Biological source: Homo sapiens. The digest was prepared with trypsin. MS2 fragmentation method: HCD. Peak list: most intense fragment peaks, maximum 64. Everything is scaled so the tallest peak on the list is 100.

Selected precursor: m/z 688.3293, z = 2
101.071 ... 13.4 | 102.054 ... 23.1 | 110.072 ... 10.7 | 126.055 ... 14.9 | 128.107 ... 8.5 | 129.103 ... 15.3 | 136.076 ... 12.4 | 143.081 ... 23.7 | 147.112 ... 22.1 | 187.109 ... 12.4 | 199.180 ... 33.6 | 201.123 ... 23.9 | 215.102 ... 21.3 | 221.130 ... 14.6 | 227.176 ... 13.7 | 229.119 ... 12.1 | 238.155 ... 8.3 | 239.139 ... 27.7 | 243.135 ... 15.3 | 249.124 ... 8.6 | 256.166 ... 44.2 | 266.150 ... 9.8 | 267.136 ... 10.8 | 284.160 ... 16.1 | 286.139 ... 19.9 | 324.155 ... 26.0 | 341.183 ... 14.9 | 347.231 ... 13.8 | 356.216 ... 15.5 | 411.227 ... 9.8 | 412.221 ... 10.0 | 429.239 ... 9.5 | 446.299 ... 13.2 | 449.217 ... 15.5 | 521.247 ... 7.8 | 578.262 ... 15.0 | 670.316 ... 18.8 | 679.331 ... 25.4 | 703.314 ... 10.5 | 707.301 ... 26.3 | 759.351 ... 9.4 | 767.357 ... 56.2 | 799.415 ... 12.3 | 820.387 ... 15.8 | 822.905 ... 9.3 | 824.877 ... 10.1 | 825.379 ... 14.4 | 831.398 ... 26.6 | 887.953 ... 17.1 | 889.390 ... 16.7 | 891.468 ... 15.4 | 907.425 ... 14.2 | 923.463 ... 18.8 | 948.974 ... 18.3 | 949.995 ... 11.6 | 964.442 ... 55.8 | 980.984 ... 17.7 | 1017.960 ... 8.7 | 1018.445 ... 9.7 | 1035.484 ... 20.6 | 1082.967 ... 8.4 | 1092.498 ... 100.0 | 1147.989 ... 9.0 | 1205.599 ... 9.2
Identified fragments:
147.112  y1
449.217  y4
578.262  y5
707.301  y6
820.387  y7
907.425  y8
964.442  y9
1035.484  y10
1092.498  y11
1205.599  y12
284.160  b2
341.183  b3
412.221  b4
129.103  y1-H2O
201.123  y2-NH3
1018.445  y10-NH3
266.150  b2-H2O
267.136  b2-NH3
324.155  b3-NH3
143.081  a1
256.166  a2
679.331  prec-H2O 2+
243.135  internal IE
101.071  imm. Q
102.054  imm. E
Assignment: [+42.0106]-QLGAGSIEEC[+57.0215]AAK
Probability correct: 0.99
Precursor mass error: -0.6 ppm
Backbone bonds with an ion: 10 of 12
Source protein: Plasminogen (PLG, P00747)
Residues: 40-52
Observed mass: 1374.644 Da
Order taken from the database: C10-A12